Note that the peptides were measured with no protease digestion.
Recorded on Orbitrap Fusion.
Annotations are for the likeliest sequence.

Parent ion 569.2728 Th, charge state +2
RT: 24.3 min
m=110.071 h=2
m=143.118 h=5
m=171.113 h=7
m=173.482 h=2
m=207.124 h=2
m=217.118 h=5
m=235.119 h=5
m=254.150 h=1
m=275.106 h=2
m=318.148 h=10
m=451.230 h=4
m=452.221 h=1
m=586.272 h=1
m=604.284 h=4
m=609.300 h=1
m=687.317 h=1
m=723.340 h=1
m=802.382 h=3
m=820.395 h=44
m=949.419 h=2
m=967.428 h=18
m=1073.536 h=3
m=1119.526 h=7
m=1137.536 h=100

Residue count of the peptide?
A total of 11 residues.

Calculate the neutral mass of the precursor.
1136.531 Da [(m/z − 1.00728) × 2].

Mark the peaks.
- y2, 217.118
- y4, 451.230
- y6, 609.300
- y7, 723.340
- y8, 820.395
- y9, 967.428
- b2, 171.113
- b3, 318.148
- b6, 586.272
- b7, 687.317
- y8-H2O, 802.382
- y9-H2O, 949.419
- b3-CH4SO, 254.150
- a2, 143.118
- p, 1137.536
- internal-PH-CO, 207.124
- internal-PH, 235.119
- internal-PNGTPH, 604.284
- immonium H, 110.071

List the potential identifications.
AVM[+15.9949]PNGTPHPT 99%

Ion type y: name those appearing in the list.
y2, y4, y6, y7, y8 and y9.

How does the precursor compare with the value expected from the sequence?
Theoretical m/z 569.2715; mass error +2.3 ppm.

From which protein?
KH domain-containing RNA-binding protein QKI (QKI, Q96PU8), residues 261 to 271.

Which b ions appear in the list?
b2, b3, b6 and b7.